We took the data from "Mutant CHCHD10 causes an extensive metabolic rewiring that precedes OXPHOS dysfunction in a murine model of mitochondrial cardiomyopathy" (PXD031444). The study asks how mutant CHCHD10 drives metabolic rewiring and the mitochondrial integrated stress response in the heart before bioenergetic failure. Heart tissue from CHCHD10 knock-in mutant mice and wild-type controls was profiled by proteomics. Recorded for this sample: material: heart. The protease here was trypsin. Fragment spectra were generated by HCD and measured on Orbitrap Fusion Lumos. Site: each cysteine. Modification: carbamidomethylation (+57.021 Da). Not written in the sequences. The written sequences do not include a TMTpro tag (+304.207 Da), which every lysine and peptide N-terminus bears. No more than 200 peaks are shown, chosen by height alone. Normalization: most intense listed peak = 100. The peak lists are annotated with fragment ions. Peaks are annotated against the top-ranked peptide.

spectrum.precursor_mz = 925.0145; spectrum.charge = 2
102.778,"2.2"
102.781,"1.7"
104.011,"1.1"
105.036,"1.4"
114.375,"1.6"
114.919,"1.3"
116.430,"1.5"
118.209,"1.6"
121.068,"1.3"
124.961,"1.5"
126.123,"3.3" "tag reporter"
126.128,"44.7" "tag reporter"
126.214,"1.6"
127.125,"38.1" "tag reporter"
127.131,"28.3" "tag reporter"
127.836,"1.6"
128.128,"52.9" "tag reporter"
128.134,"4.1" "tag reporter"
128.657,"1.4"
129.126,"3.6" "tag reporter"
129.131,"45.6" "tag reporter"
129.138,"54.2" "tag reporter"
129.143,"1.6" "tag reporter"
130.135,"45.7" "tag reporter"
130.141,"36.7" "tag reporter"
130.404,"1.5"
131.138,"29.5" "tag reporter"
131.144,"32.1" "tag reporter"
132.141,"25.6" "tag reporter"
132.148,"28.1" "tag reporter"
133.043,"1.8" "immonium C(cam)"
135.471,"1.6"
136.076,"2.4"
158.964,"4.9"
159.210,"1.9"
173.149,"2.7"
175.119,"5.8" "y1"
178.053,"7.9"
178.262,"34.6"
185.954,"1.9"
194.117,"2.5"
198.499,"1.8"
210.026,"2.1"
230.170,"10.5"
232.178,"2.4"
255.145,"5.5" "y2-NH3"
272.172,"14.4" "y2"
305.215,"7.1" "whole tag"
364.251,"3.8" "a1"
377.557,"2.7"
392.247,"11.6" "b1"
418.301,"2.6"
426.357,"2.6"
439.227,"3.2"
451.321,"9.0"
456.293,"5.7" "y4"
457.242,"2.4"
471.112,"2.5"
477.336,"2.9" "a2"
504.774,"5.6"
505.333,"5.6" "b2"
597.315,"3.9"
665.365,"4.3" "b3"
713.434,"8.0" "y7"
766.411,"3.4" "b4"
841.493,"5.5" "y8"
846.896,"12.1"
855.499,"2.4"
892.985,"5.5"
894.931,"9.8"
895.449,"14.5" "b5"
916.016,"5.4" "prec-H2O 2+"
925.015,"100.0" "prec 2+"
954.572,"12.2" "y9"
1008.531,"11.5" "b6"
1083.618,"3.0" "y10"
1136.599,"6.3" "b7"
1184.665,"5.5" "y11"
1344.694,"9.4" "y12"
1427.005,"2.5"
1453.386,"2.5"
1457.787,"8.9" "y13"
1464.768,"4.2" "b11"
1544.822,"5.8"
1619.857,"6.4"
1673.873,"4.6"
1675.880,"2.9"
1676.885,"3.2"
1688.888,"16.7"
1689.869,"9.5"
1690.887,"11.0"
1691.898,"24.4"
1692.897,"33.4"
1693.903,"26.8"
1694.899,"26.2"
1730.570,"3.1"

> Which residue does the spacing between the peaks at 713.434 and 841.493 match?
The spacing of 128.059 matches glutamine (Q), whose residue mass is 128.059.

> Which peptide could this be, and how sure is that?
{"SLCTELQGTVAIPR": "very strong, 99%"}

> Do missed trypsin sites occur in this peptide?
The peptide contains none.

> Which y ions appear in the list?
y1, y2, y4, y7, y8, y9, y10, y11, y12 and y13.

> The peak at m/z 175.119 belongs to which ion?
m/z 175.119 is assigned as y1, that is, the last residue (R), charge 1+.

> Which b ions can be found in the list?
b1, b2, b3, b4, b5, b6, b7 and b11.